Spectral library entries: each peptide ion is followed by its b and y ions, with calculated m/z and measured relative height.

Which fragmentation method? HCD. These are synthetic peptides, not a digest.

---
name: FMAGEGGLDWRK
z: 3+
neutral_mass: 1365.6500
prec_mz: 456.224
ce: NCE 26
peak_mz: [147.113, 245.150, 279.116, 303.214, 387.716, 416.227, 480.749, 489.293, 509.259, 544.778, 604.320, 610.298, 717.404, 774.426, 831.447, 960.490, 1017.511]
abundance: [1, 1, 8, 2, 2, 12, 7, 11, 26, 100, 8, 26, 3, 4, 12, 2, 3]
label: ["y1", "y3^2+", "b2", "y2", "y6^2+", "y7^2+", "y8^2+", "y3", "y9^2+", "y10^2+", "y4", "y11^2+", "y5", "y6", "y7", "y8", "y9"]

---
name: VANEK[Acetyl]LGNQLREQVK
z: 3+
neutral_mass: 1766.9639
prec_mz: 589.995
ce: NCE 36
peak_mz: [147.113, 171.113, 246.181, 285.156, 414.198, 503.282, 507.788, 536.299, 592.841, 659.383, 677.894, 742.415, 772.468, 799.436, 834.955, 900.526, 1014.569, 1071.591, 1109.595, 1184.675, 1354.780]
abundance: [37, 46, 16, 13, 52, 3, 5, 88, 100, 19, 74, 30, 15, 33, 36, 15, 11, 99, 5, 55, 6]
label: ["y1", "b2", "y2", "b3", "b4", "y4", "y8^2+", "y9^2+", "y10^2+", "y5", "y11^2+", "y12^2+", "y6", "y13^2+", "y14^2+", "y7", "y8", "y9", "b10", "y10", "y11"]

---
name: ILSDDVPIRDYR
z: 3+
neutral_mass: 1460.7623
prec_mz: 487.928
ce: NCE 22
peak_mz: [227.175, 338.182, 459.761, 517.275, 574.788, 618.304, 674.846]
abundance: [15, 11, 5, 3, 3, 100, 21]
label: ["b2", "y2", "y7^2+", "y8^2+", "y9^2+", "y10^2+", "y11^2+"]

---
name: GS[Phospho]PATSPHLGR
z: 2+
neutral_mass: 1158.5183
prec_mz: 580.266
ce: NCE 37
peak_mz: [175.119, 232.140, 290.172, 333.688, 345.224, 384.212, 468.257, 482.283, 579.336, 666.368, 767.416, 838.453, 935.506]
abundance: [17, 19, 7, 2, 15, 3, 9, 10, 100, 65, 98, 90, 5]
label: ["y1", "y2", "y5^2+", "y6^2+", "y3", "y7^2+", "y9^2+", "y4", "y5", "y6", "y7", "y8", "y9"]

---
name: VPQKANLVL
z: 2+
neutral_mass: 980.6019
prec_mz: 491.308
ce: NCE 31
peak_mz: [132.102, 197.128, 231.170, 319.685, 325.187, 376.227, 425.761, 441.774, 524.319, 638.362, 657.429, 751.446, 785.488, 850.515, 882.541]
abundance: [27, 12, 35, 4, 4, 43, 6, 82, 4, 20, 14, 100, 16, 10, 22]
label: ["y1", "b2", "y2", "b6^2+", "b3", "b7^2+", "b8^2+", "y8^2+", "b5", "b6", "y6", "b7", "y7", "b8", "y8"]

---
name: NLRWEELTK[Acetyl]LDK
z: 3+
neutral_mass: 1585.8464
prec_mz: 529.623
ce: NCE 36
peak_mz: [147.113, 228.134, 262.140, 273.168, 323.692, 350.182, 375.224, 380.234, 384.235, 414.704, 545.329, 570.315, 646.377, 680.367, 699.357, 736.909, 759.461, 828.400, 888.504, 941.484, 1017.546, 1042.532]
abundance: [25, 9, 37, 2, 8, 12, 44, 2, 16, 1, 49, 14, 100, 29, 36, 14, 31, 75, 14, 9, 1, 2]
label: ["y1", "b2", "y2", "y4^2+", "y5^2+", "b5^2+", "y3", "y6^2+", "b3", "b6^2+", "y4", "b4", "y5", "y10^2+", "b5", "y11^2+", "y6", "b6", "y7", "b7", "y8", "b8"]

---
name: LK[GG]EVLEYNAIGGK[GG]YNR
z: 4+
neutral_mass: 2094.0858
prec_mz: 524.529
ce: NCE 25
peak_mz: [175.119, 289.162, 292.674, 347.685, 349.216, 356.229, 369.528, 376.196, 404.707, 413.737, 423.883, 452.225, 461.249, 466.897, 485.272, 495.269, 496.767, 504.592, 552.290, 553.789, 584.340, 587.809, 635.320, 644.351, 661.341, 694.363, 697.424, 699.842, 751.385, 756.384, 808.406, 826.467, 921.490, 989.530, 992.527, 1103.573, 1106.570, 1174.610]
abundance: [3, 6, 3, 6, 5, 4, 2, 6, 30, 9, 10, 13, 32, 1, 13, 2, 27, 6, 4, 32, 88, 6, 57, 9, 5, 8, 41, 40, 15, 10, 100, 41, 23, 5, 11, 2, 3, 1]
label: ["y1", "y2", "b4^2+", "y4^2+", "b5^2+", "b2", "y9^3+", "y5^2+", "y6^2+", "b6^2+", "y10^3+", "y3", "y7^2+", "y11^3+", "b3", "b7^2+", "y8^2+", "y12^3+", "b8^2+", "y9^2+", "b4", "b9^2+", "y10^2+", "b10^2+", "y15^3+", "y4", "b5", "y11^2+", "y5", "y12^2+", "y6", "b6", "y7", "b7", "y8", "b8", "y9", "b9"]